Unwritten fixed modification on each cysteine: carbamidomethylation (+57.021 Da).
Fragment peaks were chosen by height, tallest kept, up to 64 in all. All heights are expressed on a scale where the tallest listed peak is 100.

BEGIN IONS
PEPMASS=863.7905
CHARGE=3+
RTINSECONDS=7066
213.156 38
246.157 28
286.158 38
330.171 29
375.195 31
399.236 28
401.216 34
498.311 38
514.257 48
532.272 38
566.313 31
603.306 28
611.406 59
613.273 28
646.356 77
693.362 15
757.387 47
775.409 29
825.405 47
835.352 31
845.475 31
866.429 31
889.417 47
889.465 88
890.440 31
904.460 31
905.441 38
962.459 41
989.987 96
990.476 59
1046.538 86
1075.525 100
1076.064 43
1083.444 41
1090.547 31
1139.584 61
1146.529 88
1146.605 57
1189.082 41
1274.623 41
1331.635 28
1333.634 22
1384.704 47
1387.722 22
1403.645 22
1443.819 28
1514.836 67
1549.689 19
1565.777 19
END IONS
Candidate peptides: {"VIVWLGLDKYQQAWNEATVEAR": "99%"}
PTMs: none
Chemical formula: C119H181N31O34
Theoretical neutral mass: 2588.3387 Da
Cleavages seen: 11 of 21
From protein: Myoferlin (D915_000973, A0A4E0RXP6)
Position in protein: 326-347
Taxon: Fasciola hepatica
Order not shown by the fragments: V1-I2, G6-Q11, W14-N15, A17-V19, A21-R22
Peak identities: 213.156 = b2; 246.157 = y2; 330.171 = int(TVE); 375.195 = y3; 498.311 = b4; 611.406 = b5; 646.356 = y6; 757.387 = y7-H2O; 775.409 = y7; 989.987 = y17++; 1046.538 = y18++; 1075.525 = y9; 1139.584 = y19++; 1189.082 = y20++; 1274.623 = y11; 1443.819 = b12; 1514.836 = b13

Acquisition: The sample material stems from Fasciola hepatica. Experimental condition: material: extracellular vesicles from excretory-secretory products; time: adult stage, 5 h culture; extract: gravity flow dialysis isolation. The proteins underwent trypsin digestion.